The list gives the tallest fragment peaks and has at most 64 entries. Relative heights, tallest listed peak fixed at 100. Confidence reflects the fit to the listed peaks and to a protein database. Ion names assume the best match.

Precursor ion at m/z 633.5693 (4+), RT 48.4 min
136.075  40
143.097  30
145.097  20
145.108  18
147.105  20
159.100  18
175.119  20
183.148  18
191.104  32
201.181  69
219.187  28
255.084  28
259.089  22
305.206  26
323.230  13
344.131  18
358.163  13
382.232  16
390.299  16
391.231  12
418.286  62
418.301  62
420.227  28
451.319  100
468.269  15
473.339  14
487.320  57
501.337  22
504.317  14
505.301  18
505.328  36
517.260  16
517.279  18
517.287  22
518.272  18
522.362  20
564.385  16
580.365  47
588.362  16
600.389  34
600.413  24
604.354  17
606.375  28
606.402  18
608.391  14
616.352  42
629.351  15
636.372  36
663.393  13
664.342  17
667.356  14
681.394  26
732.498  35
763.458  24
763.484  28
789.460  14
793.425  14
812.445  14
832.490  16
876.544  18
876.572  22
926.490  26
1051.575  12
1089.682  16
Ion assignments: 175.119 = y1+ +R, 420.227 = y4+ +ASS, 517.279 = y5+ +P, 664.342 = y6+ +F, 418.301 = b1+ +[+304.2054]-I, 505.328 = b2+ +S, 636.372 = b3+ +M, 832.490 = b5+ +PV, 487.320 = b2-H2O+, 390.299 = a1+
Candidates:
1. [+304.2054]-ISMPVNTPGQFEDFFPASSR (90%)
Modifications: an iTRAQ 8-plex tag on the N-terminus | Precursor error: +0.5 ppm | Explained intensity: 19% | Neutral mass: 2530.248 Da | Order not shown by the fragments: P4-V5, N6-F14, A17-S19

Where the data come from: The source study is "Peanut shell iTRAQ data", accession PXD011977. This one is from Arachis hypogaea. Proteins were subjected to digestion with trypsin. Mass spectrometer: TripleTOF 5600.